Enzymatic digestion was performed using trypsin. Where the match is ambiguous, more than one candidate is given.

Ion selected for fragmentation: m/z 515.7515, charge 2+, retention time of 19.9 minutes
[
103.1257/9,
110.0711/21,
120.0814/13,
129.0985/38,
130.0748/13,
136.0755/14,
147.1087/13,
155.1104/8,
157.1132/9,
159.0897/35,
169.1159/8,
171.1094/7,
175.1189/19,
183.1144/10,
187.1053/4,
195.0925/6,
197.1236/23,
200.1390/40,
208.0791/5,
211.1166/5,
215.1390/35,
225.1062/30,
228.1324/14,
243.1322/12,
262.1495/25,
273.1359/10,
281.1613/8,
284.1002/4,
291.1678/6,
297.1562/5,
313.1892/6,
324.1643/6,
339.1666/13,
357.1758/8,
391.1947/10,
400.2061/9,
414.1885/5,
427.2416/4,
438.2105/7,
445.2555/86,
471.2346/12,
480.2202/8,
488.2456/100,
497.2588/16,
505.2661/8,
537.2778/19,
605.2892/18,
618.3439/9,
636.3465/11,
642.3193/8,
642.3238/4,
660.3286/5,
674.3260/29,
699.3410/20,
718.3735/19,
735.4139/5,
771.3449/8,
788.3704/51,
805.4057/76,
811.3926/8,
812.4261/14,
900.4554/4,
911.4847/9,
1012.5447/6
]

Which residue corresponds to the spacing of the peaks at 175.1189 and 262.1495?
Spacing 87.0306 -> serine (S), residue mass 87.0320.

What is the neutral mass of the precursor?
The calculation (m/z − 1.00728) × 2 returns 1029.488 Da.

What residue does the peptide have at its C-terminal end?
Arginine, symbol R.

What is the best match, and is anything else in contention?
ELNWPESR
Match confidence: 0.99

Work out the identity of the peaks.
175.1189: y1, 262.1495: y2, 391.1947: y3, 488.2456: y4, 674.3260: y5, 788.3704: y6, 243.1322: b2, 357.1758: b3, 771.3449: y6-17, 339.1666: b3-18, 215.1390: a2, 159.0897: W immonium
Another precursor seems to contribute: SHVNVVVIGHVDSGK, 3+, precursor 516.28. Ions: 291.1678: y3, 324.1643: b3, 438.2105: b4, 537.2778: b5, 636.3465: b6, 642.3193: y6, 699.3410: y7, 735.4139: b7, 812.4261: y8